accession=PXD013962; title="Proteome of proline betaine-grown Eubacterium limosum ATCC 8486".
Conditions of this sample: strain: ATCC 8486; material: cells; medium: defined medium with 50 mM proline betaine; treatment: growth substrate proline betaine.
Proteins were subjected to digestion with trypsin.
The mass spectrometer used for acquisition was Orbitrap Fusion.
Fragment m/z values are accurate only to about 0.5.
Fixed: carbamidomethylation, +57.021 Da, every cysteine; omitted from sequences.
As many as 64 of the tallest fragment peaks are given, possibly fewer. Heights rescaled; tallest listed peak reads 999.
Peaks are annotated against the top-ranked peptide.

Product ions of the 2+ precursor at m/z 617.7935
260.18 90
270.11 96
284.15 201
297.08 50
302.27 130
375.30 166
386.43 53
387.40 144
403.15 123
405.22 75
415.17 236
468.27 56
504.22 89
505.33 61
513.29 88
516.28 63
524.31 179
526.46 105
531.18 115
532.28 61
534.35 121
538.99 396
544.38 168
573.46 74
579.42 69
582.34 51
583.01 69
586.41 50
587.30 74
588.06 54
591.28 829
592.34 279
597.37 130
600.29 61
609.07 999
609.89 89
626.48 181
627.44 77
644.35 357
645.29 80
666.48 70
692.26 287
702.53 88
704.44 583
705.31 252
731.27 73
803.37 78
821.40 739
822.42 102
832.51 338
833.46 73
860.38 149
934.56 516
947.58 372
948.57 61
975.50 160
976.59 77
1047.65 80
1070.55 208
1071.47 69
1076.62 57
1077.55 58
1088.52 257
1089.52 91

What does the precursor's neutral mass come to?
In daltons, 1233.572, from (m/z − 1.00728) × 2.

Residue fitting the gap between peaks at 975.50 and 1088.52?
The gap equals 113.02 and corresponds to leucine or isoleucine (L/I), which has a residue mass of 113.08.

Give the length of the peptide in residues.
Residue count: 11.

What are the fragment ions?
{"a3 or y2": 260.18, "b3-H2O": 270.11, "y3": 375.30, "b4": 403.15, "y4": 504.22, "b5-H2O": 513.29, "b5": 531.18, "y9^2": 538.99, "y10^2": 582.34, "y5": 591.28, "y5 13C": 592.34, "precursor-H2O^2": 609.07, "b6": 644.35, "b6 13C": 645.29, "y6": 704.44, "y6 13C": 705.31, "b7": 731.27, "y7": 832.51, "y7 13C": 833.46, "b8": 860.38, "y8": 947.58, "y8 13C": 948.57, "b9": 975.50, "b9 13C": 976.59, "b10-H2O": 1070.55, "y9": 1076.62, "b10": 1088.52, "b10 13C": 1089.52}

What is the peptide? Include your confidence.
ASEDQISEDIK
Match confidence: almost certain
Lower-ranked matches: none

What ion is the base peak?
It is precursor-H2O^2 at m/z 609.07: the whole peptide after loss of water.